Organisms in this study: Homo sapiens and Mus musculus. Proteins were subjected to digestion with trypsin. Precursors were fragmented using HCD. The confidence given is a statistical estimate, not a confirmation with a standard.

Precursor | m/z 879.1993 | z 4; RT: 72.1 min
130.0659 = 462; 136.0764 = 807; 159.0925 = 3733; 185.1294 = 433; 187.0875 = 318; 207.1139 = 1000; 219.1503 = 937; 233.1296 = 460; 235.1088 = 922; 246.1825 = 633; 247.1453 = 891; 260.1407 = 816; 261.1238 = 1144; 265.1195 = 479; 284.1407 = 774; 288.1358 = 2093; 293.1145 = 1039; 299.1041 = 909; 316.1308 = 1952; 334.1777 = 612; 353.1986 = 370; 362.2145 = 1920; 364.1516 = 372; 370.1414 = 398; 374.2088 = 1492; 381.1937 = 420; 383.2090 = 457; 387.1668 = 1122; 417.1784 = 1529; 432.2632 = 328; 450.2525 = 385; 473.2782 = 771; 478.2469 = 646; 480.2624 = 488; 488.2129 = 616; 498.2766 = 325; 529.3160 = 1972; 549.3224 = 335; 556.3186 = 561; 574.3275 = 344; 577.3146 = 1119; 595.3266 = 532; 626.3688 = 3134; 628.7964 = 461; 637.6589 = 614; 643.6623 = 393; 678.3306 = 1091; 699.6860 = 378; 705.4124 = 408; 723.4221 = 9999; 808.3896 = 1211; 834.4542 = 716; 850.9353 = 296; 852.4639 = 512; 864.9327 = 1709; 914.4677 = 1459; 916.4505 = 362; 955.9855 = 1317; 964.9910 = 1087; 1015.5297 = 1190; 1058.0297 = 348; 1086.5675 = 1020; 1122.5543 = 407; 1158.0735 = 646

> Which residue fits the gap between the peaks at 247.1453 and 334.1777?
The separation is 87.0324, consistent with serine (S) at residue mass 87.0320.

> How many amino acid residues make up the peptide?
The peptide has 31 residues.

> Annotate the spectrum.
y2 +VK at 246.18, y3 +W at 432.26, y4 +P at 529.32, y5 +P at 626.37, y6 +P at 723.42, y6 2+ at 362.21, y7 +E at 852.46, y8 +Y at 1015.53, y9 +A at 1086.57, b2 +VF at 247.15, b3 +S at 334.18, b9 at 916.45, b12 2+ +PDQ at 628.80, b13 2+ +V at 678.33, b15 2+ +PY at 808.39, b16 2+ +I at 864.93, b17 2+ +V at 914.47, b18 2+ +T at 964.99, b18 3+ at 643.66, b19 2+ +W at 1058.03, b20 2+ +E at 1122.55, b21 2+ +A at 1158.07, y7-H2O at 834.45, b8-H2O 2+ at 381.19, b18-H2O 2+ at 955.99, a2 at 219.15, int. AI at 185.13, int. FS-CO at 207.11, int. PY-CO at 233.13, int. FS at 235.11, int. TW-CO at 260.14, int. PY at 261.12, int. YE-CO at 265.12, int. PW at 284.14, int. TW at 288.14, int. YE at 293.11, int. WE at 316.13, int. AYE at 364.15, int. PYI at 374.21, int. PWV at 383.21, int. WEA at 387.17, int. TWE at 417.18, int. VPYI at 473.28, int. PPPW at 478.25, int. PPWV at 480.26, int. TWEA at 488.21, int. PYIVT at 574.33, int. PPPWV at 577.31, Y immonium at 136.08, W immonium at 159.09

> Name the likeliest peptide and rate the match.
VFSPGPHGHPDQVPYIVTWEAIAYEPPPWVK, 99%

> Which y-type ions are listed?
y2, y3, y4, y5, y6, y7, y8 and y9.

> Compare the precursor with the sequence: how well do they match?
From the calculated m/z, 879.1962, an error of +3.5 ppm follows.

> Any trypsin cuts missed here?
None present.

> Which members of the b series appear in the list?
b2, b3, b9, b12, b13, b15, b16, b17, b18, b19, b20 and b21.